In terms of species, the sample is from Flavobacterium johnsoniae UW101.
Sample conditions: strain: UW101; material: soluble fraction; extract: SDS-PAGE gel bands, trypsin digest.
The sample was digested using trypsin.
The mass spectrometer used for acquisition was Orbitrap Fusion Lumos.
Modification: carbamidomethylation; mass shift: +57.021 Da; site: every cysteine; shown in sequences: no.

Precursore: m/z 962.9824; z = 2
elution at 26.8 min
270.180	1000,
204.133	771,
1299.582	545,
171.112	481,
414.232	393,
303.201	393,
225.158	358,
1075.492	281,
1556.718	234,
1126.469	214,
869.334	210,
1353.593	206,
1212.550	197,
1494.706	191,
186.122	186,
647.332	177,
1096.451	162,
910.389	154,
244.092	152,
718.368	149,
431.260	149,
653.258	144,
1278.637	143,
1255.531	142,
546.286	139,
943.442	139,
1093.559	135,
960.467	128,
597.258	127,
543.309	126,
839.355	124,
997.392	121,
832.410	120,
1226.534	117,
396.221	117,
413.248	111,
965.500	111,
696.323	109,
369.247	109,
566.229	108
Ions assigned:
b2+	171.112
y2-H2O+	186.122
y2+	204.133
internal-DQ	244.092
b3+	270.180
y3+	303.201
b4+	369.247
y4-H2O+	413.248
y4-NH3+	414.232
y4+	431.260
y5+	546.286
y6+	647.332
y7+	718.368
y8+	832.410
y9-NH3+	943.442
y9+	960.467
b10+	965.500
y10+	1075.492
b11+	1093.559
y11+	1212.550
b13+	1278.637
y12+	1299.582
b15+	1494.706
y15+	1556.718
Plausible peptides:
1) GLVVGSISHDQNATDQVGK | 99%
Modifications: none
Monoisotopic mass: 1923.9650 Da
Matched intensity: 72%
Protein's organism: Flavobacterium johnsoniae